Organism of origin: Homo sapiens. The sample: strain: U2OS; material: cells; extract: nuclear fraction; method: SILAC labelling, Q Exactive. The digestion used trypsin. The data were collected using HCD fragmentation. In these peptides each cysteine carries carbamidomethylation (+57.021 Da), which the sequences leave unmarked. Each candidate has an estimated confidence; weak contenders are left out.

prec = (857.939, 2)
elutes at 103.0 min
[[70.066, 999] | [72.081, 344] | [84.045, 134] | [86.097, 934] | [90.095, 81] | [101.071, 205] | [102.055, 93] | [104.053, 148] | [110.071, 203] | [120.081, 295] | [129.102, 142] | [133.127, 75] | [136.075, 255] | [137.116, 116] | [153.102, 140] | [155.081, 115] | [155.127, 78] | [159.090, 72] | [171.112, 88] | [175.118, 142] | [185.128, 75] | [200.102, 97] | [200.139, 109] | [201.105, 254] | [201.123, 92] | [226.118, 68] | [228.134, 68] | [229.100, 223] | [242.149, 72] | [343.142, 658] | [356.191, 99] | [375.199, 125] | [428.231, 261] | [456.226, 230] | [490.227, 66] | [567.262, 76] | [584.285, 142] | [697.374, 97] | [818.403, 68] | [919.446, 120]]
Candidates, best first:
1) PMNIQLVTSQIDAQ[Deamidated]R | 0.99
Calculated mass: 1713.8720 Da | Explained intensity: 74% | Cleavages seen: 10 of 14 | Taxon: Homo sapiens
Peak labels: 175.118 y1 | 375.199 y3 | 490.227 y4 | 818.403 y7 | 919.446 y8 | 229.100 b2 | 343.142 b3 | 456.226 b4 | 584.285 b5 | 697.374 b6 | 567.262 b5-NH3 | 201.105 a2 | 428.231 a4 | 200.139 int(NI-CO) | 201.123 int(VT) | 228.134 int(NI) | 242.149 int(IQ) | 356.191 int(NIQ) | 70.066 immonium P | 72.081 immonium V | 84.045 immonium Q-NH3 | 86.097 immonium L/I | 101.071 immonium Q | 104.053 immonium M